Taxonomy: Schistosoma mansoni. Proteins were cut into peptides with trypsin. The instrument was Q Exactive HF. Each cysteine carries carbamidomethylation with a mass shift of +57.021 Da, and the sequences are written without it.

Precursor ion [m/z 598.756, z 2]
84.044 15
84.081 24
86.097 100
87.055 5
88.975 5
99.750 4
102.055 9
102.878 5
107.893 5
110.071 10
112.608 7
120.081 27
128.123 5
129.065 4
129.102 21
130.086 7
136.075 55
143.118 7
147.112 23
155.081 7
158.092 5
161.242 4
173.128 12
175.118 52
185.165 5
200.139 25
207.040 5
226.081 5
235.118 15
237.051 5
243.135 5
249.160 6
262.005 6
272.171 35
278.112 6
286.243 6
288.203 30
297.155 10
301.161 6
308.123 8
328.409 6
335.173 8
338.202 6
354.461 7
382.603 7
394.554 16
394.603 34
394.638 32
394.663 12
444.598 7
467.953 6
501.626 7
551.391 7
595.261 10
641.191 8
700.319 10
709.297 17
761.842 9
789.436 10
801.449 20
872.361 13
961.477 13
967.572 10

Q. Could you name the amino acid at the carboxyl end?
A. Lysine, written K.

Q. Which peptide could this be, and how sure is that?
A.
#1 [Gln->pyro-Glu]-QNVYNMEGMK [99%]

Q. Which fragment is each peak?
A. 136.075 is imm. Y | 84.081 is imm. K-NH3 | 147.112 is y1 | 129.102 is y1-H2O | 709.297 is y6 | 84.044 is a1 | 872.361 is y7 | 595.261 is y5 | 297.155 is a3 | 102.055 is imm. E | 308.123 is b3-NH3 | 335.173 is y3 | 130.086 is y1-NH3 | 226.081 is b2 | 87.055 is imm. N

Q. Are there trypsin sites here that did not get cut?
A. Count: 0.

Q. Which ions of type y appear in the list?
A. y1, y3, y5, y6 and y7.

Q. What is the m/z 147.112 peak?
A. The signal at m/z 147.112 is annotated y1: the last residue (K), charge 1+.

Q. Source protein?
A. Cell polarity protein (A0A5K4ELY6), residues 2290 to 2299 (not unique: other genes encoding it, 2).